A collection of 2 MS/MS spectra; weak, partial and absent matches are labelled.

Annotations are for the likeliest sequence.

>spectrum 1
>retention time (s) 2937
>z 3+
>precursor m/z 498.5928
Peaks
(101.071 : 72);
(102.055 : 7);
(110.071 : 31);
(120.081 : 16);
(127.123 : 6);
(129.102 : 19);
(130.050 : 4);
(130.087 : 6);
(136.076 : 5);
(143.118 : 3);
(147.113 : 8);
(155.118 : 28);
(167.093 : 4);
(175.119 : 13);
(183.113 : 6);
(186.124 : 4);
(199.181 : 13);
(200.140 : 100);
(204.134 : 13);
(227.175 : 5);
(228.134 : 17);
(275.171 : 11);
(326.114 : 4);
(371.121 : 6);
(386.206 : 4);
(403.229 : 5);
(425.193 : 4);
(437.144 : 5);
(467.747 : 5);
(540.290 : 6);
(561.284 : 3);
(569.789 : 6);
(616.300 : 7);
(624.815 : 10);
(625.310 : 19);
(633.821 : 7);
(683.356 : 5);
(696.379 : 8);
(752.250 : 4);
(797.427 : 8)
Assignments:
a1 101.071
imm. H 110.071
imm. F 120.081
y1-H2O 129.102
y1-NH3 130.087
y1 147.113
y2-H2O 186.124
a2 200.140
y2 204.134
b2 228.134
y3 275.171
y4-NH3 386.206
y4 403.229
y9++ 467.747
y5 540.290
y11-NH3++ 561.284
y11++ 569.789
y12-H2O++ 624.815
y12-NH3++ 625.310
y12++ 633.821
y13++ 683.356
y7 696.379
y8 797.427
Proposed peptide: [+57.0215]-AVQGFHTGVHQAGK
Confidence in the match: very likely, 85%
Close rivals: none found
Taxon: Homo sapiens

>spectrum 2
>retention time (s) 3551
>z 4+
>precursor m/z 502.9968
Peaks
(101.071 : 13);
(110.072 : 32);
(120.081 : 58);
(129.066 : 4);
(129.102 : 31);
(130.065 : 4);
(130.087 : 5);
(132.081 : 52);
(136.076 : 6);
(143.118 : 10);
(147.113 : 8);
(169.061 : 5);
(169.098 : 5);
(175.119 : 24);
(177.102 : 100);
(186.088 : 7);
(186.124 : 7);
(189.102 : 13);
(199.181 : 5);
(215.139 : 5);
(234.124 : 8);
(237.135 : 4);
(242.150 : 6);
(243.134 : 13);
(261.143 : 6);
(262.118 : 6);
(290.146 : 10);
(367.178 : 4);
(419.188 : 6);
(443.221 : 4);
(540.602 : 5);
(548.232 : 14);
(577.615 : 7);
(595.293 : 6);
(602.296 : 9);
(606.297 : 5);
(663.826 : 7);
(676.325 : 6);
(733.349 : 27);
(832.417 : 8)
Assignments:
imm. Q 101.071
imm. H 110.072
imm. F 120.081
y1 175.119
a1 177.102
int GQ 186.088
int GK 186.124
a2 234.124
int VH 237.135
b2 262.118
y2 290.146
y6++ 367.178
y3 419.188
y15+++ 540.602
y4 548.232
y11++ 595.293
y17+++ 602.296
y12++ 663.826
y5 676.325
y6 733.349
y7 832.417
Proposed peptide: [+57.0215]-FGQGVHHAASQVGKEEDR
Confidence in the match: likely, 75%
Close rivals: FGQGVH[+57.0215]HAASQVGKEEDR (long shot, 5%)

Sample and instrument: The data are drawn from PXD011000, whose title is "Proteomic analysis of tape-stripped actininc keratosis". Species: Homo sapiens. The study evaluates tape stripping of the stratum corneum as a non-invasive way to profile the skin proteome in actinic keratosis. Tape strips from lesional and normal skin of five patients were analysed by label-free LC-MS/MS, each in two technical replicate injections. Proteins were proteolysed with trypsin. Acquisition details: instrument Q Exactive, fragmentation HCD.